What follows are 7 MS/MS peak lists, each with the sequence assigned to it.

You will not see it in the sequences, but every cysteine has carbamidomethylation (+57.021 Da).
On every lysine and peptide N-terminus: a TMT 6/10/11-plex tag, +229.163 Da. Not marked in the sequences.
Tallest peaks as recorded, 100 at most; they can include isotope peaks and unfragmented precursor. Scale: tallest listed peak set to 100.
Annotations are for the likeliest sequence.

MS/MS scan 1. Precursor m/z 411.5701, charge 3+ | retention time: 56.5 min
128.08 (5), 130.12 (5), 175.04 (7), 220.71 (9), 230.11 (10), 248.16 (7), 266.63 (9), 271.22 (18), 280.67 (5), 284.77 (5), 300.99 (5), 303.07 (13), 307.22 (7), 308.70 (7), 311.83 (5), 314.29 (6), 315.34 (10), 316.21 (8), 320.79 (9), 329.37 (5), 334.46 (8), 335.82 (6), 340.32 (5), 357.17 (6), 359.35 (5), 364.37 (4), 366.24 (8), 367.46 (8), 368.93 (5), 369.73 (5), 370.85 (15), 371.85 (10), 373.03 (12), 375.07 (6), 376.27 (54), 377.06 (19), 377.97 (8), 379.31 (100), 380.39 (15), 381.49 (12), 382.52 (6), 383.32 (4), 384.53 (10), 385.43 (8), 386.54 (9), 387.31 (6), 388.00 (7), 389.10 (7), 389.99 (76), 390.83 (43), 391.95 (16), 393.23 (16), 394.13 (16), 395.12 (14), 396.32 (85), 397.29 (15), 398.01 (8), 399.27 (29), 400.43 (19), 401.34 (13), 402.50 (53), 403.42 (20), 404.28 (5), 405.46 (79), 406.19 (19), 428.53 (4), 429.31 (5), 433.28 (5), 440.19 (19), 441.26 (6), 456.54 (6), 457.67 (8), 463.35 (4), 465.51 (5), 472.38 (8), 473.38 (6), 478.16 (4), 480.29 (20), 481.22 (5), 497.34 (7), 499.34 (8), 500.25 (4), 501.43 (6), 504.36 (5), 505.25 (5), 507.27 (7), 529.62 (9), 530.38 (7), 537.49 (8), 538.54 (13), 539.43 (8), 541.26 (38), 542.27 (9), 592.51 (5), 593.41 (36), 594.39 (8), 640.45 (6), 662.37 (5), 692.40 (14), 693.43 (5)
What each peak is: 303.07 [y2 +QR], 440.19 [y3 +H], 220.71 [y3++], 541.26 [y4 +T], 271.22 [y4++], 320.79 [y5++ +V], 480.29 [b2 +SY], 593.41 [b3 +L], 692.40 [b4 +V], 405.46 [prec-H2O+++], 441.26 [y3 13C], 481.22 [b2 13C], 542.27 [y4 13C], 594.39 [b3 13C], 693.43 [b4 13C]
Peptide call: SYLVTHQR 0.98
PTMs: only the fixed ones
Precursor error: +0.7 ppm
Species: Homo sapiens
Observed mass: 1231.688 Da

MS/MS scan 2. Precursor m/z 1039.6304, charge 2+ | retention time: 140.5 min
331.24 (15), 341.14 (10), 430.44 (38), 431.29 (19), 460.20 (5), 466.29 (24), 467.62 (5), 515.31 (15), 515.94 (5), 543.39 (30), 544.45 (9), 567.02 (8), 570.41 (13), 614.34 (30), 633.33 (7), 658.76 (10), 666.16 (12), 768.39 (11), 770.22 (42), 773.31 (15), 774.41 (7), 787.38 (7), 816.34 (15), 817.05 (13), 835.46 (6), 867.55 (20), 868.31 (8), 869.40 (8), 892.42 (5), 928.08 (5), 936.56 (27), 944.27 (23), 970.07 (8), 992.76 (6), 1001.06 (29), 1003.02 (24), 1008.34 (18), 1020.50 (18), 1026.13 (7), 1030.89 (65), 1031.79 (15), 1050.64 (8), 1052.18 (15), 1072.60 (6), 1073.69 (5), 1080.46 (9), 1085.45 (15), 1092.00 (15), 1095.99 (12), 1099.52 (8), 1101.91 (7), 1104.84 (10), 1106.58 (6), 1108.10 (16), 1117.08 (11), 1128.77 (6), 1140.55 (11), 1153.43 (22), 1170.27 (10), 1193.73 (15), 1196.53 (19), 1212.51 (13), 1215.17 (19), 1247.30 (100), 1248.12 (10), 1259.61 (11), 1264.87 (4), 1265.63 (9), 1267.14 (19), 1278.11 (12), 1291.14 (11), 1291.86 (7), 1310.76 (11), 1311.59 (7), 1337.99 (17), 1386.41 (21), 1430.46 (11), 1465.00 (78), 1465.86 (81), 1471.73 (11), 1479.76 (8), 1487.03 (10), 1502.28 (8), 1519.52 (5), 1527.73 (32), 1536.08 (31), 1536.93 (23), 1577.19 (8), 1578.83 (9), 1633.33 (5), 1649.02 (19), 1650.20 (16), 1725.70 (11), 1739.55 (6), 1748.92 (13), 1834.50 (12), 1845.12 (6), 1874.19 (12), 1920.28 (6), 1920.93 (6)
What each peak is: 787.38 [y7], 1310.76 [y12], 1465.00 [y14 +PG], 1536.08 [y15 +A], 1649.02 [y16 +L], 331.24 [b1 +T], 430.44 [b2 +V], 543.39 [b3 +L], 614.34 [b4 +A], 768.39 [b6 +PG], 867.55 [b7 +V], 1291.86 [b11], 341.14 [y3-H2O], 869.40 [y8-NH3], 1193.73 [y11-H2O], 515.31 [a3], 1030.89 [prec-H2O++], 544.45 [b3 13C], 1311.59 [y12 13C], 1465.86 [y14 13C], 1536.93 [y15 13C], 1650.20 [y16 13C]
Peptide call: TVLAPGVVLIVQQGDLAR 0.90
PTMs: only the fixed ones
Precursor error: +0.0 ppm
Species: Homo sapiens
Observed mass: 2077.246 Da

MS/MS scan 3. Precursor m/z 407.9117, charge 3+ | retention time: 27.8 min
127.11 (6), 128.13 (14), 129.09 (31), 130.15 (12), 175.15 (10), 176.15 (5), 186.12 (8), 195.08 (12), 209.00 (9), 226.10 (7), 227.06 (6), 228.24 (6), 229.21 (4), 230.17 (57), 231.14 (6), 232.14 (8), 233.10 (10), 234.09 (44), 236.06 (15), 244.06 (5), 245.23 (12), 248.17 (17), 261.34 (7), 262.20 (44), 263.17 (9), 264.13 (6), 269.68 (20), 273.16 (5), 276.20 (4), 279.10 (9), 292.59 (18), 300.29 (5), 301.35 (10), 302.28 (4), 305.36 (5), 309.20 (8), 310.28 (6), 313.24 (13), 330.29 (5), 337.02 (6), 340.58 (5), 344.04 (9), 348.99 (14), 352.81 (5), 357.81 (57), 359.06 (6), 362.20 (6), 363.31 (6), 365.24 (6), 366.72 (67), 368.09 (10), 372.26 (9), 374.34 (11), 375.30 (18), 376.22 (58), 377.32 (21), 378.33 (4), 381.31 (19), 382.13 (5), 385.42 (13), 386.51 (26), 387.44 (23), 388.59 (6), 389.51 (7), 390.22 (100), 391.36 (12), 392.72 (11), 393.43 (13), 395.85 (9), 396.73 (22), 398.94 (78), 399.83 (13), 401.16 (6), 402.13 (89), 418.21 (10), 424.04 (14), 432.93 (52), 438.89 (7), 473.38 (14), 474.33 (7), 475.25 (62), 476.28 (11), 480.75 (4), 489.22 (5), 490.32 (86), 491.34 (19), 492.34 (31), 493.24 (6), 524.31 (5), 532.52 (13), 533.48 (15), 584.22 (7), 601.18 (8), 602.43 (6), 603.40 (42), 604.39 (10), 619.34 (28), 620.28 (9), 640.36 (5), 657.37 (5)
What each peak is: 376.22 [y1 +K], 490.32 [y2 +N], 603.40 [y3 +L], 619.34 [b4], 366.72 [b5++ +L], 424.04 [b6++ +N], 357.81 [b5-H2O++], 402.13 [prec-H2O+++], 377.32 [y1 13C], 491.34 [y2 13C], 604.39 [y3 13C], 620.28 [b4 13C]
Peptide call: SNSTLNK 0.90
PTMs: only the fixed ones
Precursor error: +0.2 ppm
Observed mass: 1220.713 Da

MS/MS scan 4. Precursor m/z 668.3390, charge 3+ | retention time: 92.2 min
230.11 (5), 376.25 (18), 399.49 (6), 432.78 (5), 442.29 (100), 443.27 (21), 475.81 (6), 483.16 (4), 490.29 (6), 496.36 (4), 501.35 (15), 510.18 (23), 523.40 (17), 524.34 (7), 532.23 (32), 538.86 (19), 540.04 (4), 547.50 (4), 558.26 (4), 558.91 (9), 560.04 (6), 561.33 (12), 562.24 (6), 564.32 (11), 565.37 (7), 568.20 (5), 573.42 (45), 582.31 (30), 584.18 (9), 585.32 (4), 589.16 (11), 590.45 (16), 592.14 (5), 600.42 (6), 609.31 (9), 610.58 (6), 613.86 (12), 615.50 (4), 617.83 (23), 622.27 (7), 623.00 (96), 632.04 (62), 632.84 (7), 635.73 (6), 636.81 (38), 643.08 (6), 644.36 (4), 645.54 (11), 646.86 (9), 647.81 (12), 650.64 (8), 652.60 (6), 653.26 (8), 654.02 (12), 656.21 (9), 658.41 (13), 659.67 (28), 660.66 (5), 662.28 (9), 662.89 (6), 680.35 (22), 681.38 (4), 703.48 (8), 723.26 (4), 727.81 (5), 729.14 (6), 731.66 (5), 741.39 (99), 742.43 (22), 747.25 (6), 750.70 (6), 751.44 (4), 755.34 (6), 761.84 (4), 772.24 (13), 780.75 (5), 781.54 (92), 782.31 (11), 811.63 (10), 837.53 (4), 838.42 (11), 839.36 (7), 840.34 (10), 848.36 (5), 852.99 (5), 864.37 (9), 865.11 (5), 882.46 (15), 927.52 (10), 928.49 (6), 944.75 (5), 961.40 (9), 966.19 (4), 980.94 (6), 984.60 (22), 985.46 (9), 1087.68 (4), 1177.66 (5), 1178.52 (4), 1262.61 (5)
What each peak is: 442.29 [y4], 644.36 [y6 +SD], 741.39 [y7 +P], 840.34 [y8 +V], 927.52 [y9 +S], 984.60 [y10 +G], 561.33 [y11++ +H], 882.46 [b6], 510.18 [b7++ +H], 538.86 [b8++ +G], 582.31 [b9++ +S], 1262.61 [b10 +V], 632.04 [b10++], 781.54 [b13++ +PSD], 864.37 [b6-H2O], 573.42 [b9-H2O++], 623.00 [b10-H2O++], 680.35 [b4 or b11++], 443.27 [y4 13C], 742.43 [y7 13C], 928.49 [y9 13C], 985.46 [y10 13C]
Peptide call: TFSDTTHGSVPSDPLGR 0.99
PTMs: only the fixed ones
Precursor error: -0.4 ppm
Species: Homo sapiens
Observed mass: 2001.995 Da

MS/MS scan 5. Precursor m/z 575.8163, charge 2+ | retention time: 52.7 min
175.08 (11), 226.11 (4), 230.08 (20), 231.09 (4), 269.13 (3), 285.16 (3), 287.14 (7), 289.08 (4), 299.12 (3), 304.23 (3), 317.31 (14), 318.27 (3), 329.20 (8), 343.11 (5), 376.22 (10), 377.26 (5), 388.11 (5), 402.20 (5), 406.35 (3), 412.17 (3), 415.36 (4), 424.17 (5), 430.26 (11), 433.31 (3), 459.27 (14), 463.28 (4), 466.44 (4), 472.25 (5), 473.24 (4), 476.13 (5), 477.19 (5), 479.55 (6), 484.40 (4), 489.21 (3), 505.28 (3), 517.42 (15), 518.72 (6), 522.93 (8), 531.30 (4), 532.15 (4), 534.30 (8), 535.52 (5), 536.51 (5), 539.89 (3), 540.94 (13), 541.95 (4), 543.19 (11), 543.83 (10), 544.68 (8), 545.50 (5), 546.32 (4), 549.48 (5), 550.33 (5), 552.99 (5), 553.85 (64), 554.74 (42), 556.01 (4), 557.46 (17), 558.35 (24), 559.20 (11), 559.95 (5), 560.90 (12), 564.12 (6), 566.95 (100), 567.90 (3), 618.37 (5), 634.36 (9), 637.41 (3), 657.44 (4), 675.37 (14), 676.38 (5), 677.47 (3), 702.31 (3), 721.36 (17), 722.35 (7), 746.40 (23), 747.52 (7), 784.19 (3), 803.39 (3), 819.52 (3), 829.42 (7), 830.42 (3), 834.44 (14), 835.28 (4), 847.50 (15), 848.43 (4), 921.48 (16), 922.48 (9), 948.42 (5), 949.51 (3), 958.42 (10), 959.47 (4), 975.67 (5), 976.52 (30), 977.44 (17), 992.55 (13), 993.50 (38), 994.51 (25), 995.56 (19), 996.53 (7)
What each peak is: 175.08 [y1 +R], 304.23 [y2 +E], 634.36 [y6], 721.36 [y7 +S], 834.44 [y8 +L], 317.31 [b1 +S], 430.26 [b2 +L], 517.42 [b3 +S], 675.37 [b5 +GT], 746.40 [b6 +A], 847.50 [b7 +T], 976.52 [b8 +E], 287.14 [y2-NH3], 657.44 [b5-H2O], 829.42 [b7-H2O], 958.42 [b8-H2O], 402.20 [a2], 819.52 [a7], 566.95 [prec-H2O++], 676.38 [b5 13C], 722.35 [y7 13C], 747.52 [b6 13C], 830.42 [b7-H2O 13C], 835.28 [y8 13C], 848.43 [b7 13C], 959.47 [b8-H2O 13C], 977.44 [b8 13C]
Peptide call: SLSGTATER 0.99
PTMs: only the fixed ones
Precursor error: -1.0 ppm
Species: Homo sapiens
Observed mass: 1149.618 Da

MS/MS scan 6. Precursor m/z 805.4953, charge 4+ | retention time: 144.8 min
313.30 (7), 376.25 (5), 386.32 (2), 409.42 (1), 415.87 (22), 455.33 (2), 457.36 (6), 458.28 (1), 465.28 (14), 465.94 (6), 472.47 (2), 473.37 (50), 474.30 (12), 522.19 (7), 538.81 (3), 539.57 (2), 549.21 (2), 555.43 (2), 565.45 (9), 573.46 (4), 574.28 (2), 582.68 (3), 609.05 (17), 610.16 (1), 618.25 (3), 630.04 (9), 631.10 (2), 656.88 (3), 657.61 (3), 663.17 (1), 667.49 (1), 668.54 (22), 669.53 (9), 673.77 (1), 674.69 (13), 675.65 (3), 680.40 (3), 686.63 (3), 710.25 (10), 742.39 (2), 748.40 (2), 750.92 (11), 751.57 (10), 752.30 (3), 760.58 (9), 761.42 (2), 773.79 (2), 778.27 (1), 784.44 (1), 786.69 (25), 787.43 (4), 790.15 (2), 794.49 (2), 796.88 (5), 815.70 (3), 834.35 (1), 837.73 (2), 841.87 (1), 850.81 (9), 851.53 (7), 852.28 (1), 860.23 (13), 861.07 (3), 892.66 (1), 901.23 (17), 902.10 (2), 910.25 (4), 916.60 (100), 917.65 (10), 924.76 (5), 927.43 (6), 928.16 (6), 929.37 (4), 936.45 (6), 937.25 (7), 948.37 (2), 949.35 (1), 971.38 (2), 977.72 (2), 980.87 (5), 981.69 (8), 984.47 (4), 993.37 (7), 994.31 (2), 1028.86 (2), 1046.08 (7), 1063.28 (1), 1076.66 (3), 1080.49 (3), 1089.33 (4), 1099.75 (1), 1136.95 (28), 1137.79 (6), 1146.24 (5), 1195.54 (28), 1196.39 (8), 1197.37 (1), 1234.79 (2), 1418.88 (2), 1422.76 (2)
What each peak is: 376.25 [y1 +K], 473.37 [y2 +P], 415.87 [y3++ +K], 465.28 [y4++ +V], 565.45 [y6++ +SI], 630.04 [y7++ +E], 750.92 [y9++ +EI], 901.23 [y12++ +TQA], 993.37 [y14++ +LA], 555.43 [b3 +VLL], 668.54 [b4 +L], 1076.66 [b8], 674.69 [b11++ +SAL], 710.25 [b12++ +A], 760.58 [b13++ +T], 860.23 [b15++ +QA], 924.76 [b16++ +E], 1089.33 [b19++ +IES], 1195.54 [b21++ +IV], 1136.95 [b20-H2O++], 786.69 [y10++ or y18+++], 850.81 [y11++ or b15-H2O++], 474.30 [y2 13C], 669.53 [b4 13C]
Peptide call: VLLLPPDVSALATQAEIESIVKPK 0.99
PTMs: only the fixed ones
Precursor error: +0.3 ppm
Species: Homo sapiens
Observed mass: 3217.952 Da

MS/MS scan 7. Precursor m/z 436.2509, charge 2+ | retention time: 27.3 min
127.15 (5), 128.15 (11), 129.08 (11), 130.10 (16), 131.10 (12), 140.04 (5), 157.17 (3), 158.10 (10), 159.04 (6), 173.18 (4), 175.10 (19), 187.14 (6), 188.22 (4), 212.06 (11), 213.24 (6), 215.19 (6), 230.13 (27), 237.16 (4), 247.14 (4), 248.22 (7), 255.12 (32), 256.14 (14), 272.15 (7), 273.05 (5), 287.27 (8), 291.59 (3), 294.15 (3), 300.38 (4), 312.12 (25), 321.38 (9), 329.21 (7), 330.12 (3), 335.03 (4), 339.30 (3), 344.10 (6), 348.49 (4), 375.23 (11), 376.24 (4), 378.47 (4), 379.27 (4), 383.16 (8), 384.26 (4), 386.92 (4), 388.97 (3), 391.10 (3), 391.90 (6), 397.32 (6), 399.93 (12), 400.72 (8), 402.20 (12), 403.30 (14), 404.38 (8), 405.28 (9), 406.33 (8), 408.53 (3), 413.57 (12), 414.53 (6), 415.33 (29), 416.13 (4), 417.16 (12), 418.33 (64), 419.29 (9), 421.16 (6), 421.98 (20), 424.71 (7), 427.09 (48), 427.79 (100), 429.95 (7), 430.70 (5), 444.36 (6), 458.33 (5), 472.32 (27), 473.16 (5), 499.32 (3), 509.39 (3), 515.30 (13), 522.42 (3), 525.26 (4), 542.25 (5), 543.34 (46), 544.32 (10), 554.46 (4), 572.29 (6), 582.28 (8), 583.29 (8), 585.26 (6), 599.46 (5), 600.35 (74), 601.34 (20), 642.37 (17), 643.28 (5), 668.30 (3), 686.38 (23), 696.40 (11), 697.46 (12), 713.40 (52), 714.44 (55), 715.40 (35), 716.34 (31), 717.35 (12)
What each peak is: 175.10 [y1 +R], 272.15 [y2 +P], 329.21 [y3 +G], 585.26 [y6 +GQA], 287.27 [b1 +G], 472.32 [b3 +GQ], 543.34 [b4 +A], 600.35 [b5 +G], 697.46 [b6 +P], 158.10 [y1-NH3], 312.12 [y3-NH3], 583.29 [b5-NH3], 444.36 [a3], 427.09 [prec-H2O++], 473.16 [b3 13C], 544.32 [b4 13C], 601.34 [b5 13C]
Peptide call: GGQAGPR 0.95
PTMs: only the fixed ones
Precursor error: -0.2 ppm
Species: Homo sapiens
Observed mass: 870.487 Da

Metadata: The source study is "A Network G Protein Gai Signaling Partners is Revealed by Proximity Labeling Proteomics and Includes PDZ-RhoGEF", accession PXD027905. Species of origin: Homo sapiens. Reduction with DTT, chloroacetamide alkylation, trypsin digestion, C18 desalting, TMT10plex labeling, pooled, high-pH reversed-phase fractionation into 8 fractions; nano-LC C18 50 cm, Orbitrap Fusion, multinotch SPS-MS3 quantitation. Digest: trypsin. Which instrument and fragmentation? Orbitrap Fusion and CID. The fragment scans are low resolution (about ±0.5 m/z).